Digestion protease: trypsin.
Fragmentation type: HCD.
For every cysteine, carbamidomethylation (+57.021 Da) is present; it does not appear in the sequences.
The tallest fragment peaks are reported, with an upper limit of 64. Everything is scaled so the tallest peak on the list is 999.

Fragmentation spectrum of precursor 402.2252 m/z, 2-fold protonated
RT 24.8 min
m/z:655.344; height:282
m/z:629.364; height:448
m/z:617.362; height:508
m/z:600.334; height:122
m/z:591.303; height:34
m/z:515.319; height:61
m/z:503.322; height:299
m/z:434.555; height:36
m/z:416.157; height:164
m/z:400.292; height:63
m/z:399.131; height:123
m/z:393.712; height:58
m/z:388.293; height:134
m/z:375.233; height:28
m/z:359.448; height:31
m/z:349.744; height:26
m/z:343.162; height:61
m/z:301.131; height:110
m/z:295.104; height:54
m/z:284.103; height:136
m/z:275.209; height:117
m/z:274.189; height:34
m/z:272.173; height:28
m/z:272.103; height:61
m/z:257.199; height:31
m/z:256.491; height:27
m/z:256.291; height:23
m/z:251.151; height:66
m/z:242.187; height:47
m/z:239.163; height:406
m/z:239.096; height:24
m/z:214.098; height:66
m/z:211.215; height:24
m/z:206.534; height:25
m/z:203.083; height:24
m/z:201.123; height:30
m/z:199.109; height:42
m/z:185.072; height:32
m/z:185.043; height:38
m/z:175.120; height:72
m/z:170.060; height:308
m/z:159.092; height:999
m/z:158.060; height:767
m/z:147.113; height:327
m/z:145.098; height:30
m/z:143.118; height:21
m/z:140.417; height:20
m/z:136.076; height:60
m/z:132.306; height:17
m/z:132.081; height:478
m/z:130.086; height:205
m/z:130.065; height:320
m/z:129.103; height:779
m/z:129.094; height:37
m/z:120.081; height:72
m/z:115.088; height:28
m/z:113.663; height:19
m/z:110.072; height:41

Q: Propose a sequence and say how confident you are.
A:
  WNN[+0.9840]IKK [confident, 99%]

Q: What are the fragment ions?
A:
| m/z | ion |
|---|---|
| 129.103 | y1-H2O |
| 130.086 | y1-NH3 |
| 147.113 | y1 |
| 159.092 | W immonium |
| 257.199 | y2-H2O |
| 275.209 | y2 |
| 284.103 | b2-NH3 |
| 301.131 | b2 |
| 343.162 | int(NN[+0.9840]I) |
| 388.293 | y3 |
| 393.712 | precursor-NH3++ |
| 399.131 | b3-NH3 |
| 416.157 | b3 |
| 503.322 | y4 |
| 600.334 | y5-NH3 |
| 617.362 | y5 |

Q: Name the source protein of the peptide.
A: Dynein axonemal heavy chain 9 (DNAH9, Q9NYC9), residues 1198 to 1203; the same sequence is also encoded elsewhere (other genes: 1).

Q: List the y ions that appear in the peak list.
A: y1, y2, y3, y4 and y5.

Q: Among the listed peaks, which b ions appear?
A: b2 and b3.

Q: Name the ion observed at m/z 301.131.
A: The m/z 301.131 peak is b2, meaning the first 2 residues (WN), charge 1+.